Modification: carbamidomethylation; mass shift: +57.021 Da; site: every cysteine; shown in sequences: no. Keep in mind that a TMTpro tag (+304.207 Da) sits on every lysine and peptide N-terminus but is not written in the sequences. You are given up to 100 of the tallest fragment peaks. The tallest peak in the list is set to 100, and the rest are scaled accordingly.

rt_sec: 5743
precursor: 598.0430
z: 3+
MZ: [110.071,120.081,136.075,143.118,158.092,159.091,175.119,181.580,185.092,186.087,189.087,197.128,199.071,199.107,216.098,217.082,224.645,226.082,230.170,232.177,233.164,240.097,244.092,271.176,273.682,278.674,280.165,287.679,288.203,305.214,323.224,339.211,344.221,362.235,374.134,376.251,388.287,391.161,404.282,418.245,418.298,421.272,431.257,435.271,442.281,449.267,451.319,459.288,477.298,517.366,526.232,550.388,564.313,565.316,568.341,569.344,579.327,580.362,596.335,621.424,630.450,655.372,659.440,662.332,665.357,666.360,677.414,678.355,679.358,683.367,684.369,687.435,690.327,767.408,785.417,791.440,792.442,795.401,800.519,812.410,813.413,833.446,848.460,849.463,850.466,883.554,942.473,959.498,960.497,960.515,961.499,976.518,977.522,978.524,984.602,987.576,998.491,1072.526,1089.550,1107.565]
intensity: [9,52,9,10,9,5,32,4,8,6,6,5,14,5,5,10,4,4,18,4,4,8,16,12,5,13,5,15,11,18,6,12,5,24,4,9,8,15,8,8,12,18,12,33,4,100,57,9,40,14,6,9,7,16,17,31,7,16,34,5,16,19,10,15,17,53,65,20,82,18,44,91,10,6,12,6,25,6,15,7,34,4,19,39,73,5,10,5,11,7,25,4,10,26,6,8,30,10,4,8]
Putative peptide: ATPLLTTLPEK - 99%
Molecular formula: C70[13C]14H144N14[15N]4O23; Calculated mass: 1791.1003 Da; Error: +3.8 ppm; Share of listed intensity explained: 20%; Backbone bonds with an ion: 7 of 10; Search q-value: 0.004; Organism: Mus musculus; Precursor neutral mass: 1791.107 Da; Termini: one end was not made by the enzyme; Residues the ladder does not order: P3-L4, T6-L8
Peak annotations:
mz,ion
451.32,y1
580.36,y2
677.41,y3
339.21,y3++
376.25,b1
477.30,b2
687.44,b4
800.52,b5
459.29,b2-H2O
883.55,b6-H2O
984.60,b7-H2O
659.44,a4
305.21,whole tag

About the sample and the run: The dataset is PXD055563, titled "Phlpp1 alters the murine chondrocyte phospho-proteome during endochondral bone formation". The sample was sourced from Mus musculus. Sample conditions: material: chondrocytes; extract: total protein (unenriched); fraction: 02. Proteolysis was carried out with trypsin. Instrument | Orbitrap Fusion Lumos.